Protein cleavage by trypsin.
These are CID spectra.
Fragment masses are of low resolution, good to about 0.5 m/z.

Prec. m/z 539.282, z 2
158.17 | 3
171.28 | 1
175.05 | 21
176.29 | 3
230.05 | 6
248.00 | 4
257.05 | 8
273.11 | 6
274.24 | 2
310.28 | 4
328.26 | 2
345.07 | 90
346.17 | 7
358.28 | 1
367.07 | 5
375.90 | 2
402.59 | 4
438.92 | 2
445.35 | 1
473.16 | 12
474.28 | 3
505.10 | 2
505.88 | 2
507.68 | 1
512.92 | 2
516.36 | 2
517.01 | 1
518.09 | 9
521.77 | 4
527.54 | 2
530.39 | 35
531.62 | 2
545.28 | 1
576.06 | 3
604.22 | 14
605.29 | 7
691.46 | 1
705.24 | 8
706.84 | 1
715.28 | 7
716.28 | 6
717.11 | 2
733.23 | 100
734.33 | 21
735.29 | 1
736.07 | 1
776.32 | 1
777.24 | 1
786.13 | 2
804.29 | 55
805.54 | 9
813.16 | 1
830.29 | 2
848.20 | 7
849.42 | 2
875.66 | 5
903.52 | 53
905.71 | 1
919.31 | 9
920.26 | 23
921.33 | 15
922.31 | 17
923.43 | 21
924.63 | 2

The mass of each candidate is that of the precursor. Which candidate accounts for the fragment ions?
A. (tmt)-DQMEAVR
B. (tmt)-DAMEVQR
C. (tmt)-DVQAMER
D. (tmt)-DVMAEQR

The peptide is (tmt)-DQMEAVR (A). b and y ions matched: 9 for A, 7 for B, 6 for C and 5 for D.

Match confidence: confident, 99%
Fragment assignments: {"y6+": 733.23, "b1+ or y3+": 345.07, "b5+": 804.29, "b6+": 903.52, "precursor-H2O++": 530.39, "y1+": 175.05, "y6+ M+1": 734.33, "b3+": 604.22, "b2+": 473.16, "y2-NH3+": 257.05, "a4+": 705.24, "y6++": 367.07}